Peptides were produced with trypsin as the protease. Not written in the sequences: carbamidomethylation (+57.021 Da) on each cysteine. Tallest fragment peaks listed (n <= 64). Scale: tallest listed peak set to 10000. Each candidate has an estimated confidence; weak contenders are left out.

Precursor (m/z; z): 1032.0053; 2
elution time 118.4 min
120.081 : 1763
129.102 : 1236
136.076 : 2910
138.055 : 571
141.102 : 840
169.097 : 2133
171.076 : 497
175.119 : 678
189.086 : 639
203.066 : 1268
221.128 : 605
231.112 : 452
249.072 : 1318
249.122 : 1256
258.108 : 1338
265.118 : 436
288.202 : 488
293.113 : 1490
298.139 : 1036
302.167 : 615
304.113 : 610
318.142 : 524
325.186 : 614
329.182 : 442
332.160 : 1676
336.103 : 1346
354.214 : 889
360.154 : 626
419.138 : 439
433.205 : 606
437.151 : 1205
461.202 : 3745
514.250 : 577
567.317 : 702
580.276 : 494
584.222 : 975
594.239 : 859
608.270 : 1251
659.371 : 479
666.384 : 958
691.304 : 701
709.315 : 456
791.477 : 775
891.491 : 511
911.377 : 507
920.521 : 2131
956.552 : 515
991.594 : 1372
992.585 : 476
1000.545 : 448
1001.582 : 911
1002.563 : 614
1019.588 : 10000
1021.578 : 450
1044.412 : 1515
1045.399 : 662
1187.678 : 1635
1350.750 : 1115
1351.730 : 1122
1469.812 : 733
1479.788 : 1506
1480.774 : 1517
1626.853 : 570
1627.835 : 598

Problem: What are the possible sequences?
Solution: KGPAPLNLEVPAYEFTSDD
Confidence: confident

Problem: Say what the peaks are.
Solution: {"249.07": "y2", "336.10": "y3", "437.15": "y4", "584.22": "y5", "1044.41": "y9", "354.21": "b4", "791.48": "b8", "920.52": "b9", "1019.59": "b10", "1187.68": "b12", "1350.75": "b13", "1479.79": "b14", "1626.85": "b15", "419.14": "y4-H2O", "169.10": "b2-NH3", "1001.58": "b10-H2O", "1002.56": "b10-NH3", "991.59": "a10", "171.08": "internal TS-H2O", "189.09": "internal TS", "203.07": "internal SD", "221.13": "internal FT-CO", "231.11": "internal FT-H2O", "249.12": "internal FT", "265.12": "internal YE-CO", "293.11": "internal YE", "304.11": "internal TSD", "325.19": "internal PLN", "332.16": "internal PAY", "461.20": "internal PAYE", "567.32": "internal PLNLE", "608.27": "internal PAYEF", "666.38": "internal PLNLEV", "709.32": "internal PAYEFT", "120.08": "imm. F", "136.08": "imm. Y"}